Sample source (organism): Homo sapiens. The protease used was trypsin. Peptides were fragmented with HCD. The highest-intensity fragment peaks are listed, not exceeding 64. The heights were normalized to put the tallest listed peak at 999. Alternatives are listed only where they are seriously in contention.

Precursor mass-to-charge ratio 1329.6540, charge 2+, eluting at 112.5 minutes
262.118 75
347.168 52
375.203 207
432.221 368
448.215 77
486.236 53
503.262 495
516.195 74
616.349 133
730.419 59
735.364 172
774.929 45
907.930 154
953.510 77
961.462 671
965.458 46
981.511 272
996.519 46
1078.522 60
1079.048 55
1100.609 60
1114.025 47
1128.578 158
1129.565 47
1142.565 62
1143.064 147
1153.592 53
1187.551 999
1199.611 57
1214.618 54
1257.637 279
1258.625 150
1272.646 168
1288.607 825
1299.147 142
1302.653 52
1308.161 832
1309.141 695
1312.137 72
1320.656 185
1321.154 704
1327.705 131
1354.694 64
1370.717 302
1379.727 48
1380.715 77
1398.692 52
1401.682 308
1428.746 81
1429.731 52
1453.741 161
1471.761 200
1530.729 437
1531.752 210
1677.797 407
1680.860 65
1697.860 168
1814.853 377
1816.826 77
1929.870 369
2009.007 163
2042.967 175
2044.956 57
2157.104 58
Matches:
1. [+43.0058]-AFLGALLDHFEITPEPETSVTGDR (99%)
Modified residues: carbamylation on the N-terminus
Chemical formula: C118H180N30O40
Matched intensity: 71%
Protein match: Collagen alpha-6(VI) chain (COL6A6, A6NMZ7)
Position in protein: 1986-2009
Taxon: Homo sapiens
Stretches of unproven order: P14-E15, P16-E17, T18-V20, G22-R24
What each peak is: 262.118 (b2), 347.168 (y3), 375.203 (b3), 432.221 (b4), 448.215 (y4), 503.262 (b5), 616.349 (b6), 735.364 (y7), 907.930 (y16++), 961.462 (y9), 965.458 (y17++), 981.511 (b9), 1078.522 (y19++), 1128.578 (b10), 1142.565 (y21++), 1143.064 (y21++ M+1), 1187.551 (y11), 1257.637 (b11), 1272.646 (y23++), 1288.607 (y12), 1320.656 (precursor-H2O++), 1321.154 (precursor-NH3++), 1370.717 (b12), 1401.682 (y13), 1453.741 (b13-H2O), 1471.761 (b13), 1530.729 (y14), 1677.797 (y15), 1697.860 (b15), 1814.853 (y16), 1929.870 (y17), 2042.967 (y18)